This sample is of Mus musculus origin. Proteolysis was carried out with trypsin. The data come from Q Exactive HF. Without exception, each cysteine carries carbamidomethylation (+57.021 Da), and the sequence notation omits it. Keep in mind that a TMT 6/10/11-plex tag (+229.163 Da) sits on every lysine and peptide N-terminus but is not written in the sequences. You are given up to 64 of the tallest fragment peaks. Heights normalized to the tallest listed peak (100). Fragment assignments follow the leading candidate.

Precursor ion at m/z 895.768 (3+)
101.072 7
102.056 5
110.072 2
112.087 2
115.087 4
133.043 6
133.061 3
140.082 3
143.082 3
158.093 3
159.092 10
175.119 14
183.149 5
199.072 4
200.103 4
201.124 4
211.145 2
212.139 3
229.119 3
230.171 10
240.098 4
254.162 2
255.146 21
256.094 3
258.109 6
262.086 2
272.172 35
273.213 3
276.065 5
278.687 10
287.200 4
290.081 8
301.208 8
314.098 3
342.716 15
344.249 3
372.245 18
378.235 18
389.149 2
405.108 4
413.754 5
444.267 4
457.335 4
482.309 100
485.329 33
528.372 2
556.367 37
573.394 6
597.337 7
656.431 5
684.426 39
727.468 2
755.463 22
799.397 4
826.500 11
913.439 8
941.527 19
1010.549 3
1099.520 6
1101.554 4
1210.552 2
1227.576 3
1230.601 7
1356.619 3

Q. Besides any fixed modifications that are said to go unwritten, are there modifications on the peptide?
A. No reportable modification.

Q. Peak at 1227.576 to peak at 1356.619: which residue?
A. The difference is 129.043, which corresponds to glutamate (E), residue mass 129.043.

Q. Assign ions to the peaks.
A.
101.072 imm. Q
102.056 imm. E
112.087 imm. R-NH3
115.087 internal-AA-CO
133.043 imm. C(cam)
143.082 internal-AA
158.093 y1-NH3
159.092 imm. W
175.119 y1
183.149 internal-PI-CO
200.103 internal-AQ
201.124 internal-EV-CO
211.145 internal-PI
229.119 internal-EV
230.171 whole tag
240.098 internal-EQ-H2O
254.162 y2-H2O
255.146 y2-NH3
258.109 internal-EQ
262.086 internal-CE-CO
272.172 y2
273.213 a1
276.065 internal-DC
290.081 internal-CE
301.208 b1
344.249 a2
372.245 b2
389.149 internal-CEV
405.108 internal-DCE
457.335 a3
482.309 y4
485.329 b3
528.372 a4
556.367 b4
597.337 y5
656.431 a5
684.426 b5
727.468 a6
755.463 b6
799.397 y7
826.500 b7
913.439 y8
941.527 b8
1099.520 y9
1101.554 b9
1210.552 y10-NH3
1227.576 y10
1230.601 b10
1356.619 y11

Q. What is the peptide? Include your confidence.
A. AALAQAADCEVEQWNSDDPIPR - 99%

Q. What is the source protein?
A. Glyoxylate reductase/hydroxypyruvate reductase (Grhpr, Q91Z53), residues 21 to 42.

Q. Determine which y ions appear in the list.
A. y1, y2, y4, y5, y7, y8, y9, y10 and y11.

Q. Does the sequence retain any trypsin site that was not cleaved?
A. There are none.

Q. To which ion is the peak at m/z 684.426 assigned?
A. That's b5 at m/z 684.426, in other words the first 5 residues (AALAQ), charge 1+.